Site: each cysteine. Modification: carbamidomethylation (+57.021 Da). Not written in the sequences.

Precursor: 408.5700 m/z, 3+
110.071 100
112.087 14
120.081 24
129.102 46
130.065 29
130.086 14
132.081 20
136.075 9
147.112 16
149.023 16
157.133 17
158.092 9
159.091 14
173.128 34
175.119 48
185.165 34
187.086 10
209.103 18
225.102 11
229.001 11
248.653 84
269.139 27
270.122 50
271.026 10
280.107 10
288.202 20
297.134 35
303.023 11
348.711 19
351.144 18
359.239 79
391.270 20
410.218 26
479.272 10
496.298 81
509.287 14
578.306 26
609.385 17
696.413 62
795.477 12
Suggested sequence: QWLVSIHAIR at M+1
Match probability: 90%
Share of listed intensity explained: 59%; Bonds covered: 7 of 9; From protein: Protein phosphatase 1F (PPM1F, P49593); Position in protein: 154-163; Taxon: Homo sapiens; Observed mass: 1222.688 Da (M+1 peak)
Annotated peaks:
- 110.071: immonium H
- 248.653: y4²⁺
- 496.298: y4
- 359.239: y3
- 696.413: y6
- 175.119: y1
- 297.134: b2-H2O
- 410.218: b3-H2O
- 288.202: y2
- 348.711: y6²⁺
- 209.103: internal-HA
- 609.385: y5
- 509.287: b4-H2O
- 112.087: immonium R-NH3
- 159.091: immonium W
- 795.477: y7
- 479.272: y4-NH3
- 158.092: y1-NH3

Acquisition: The material is from Homo sapiens. Sample conditions: material: peripheral blood mononuclear cells; treatment: inflammatory stimulation plus dexamethasone; extract: cytoplasmic proteins. Enzyme: trypsin. Acquired with HCD fragmentation.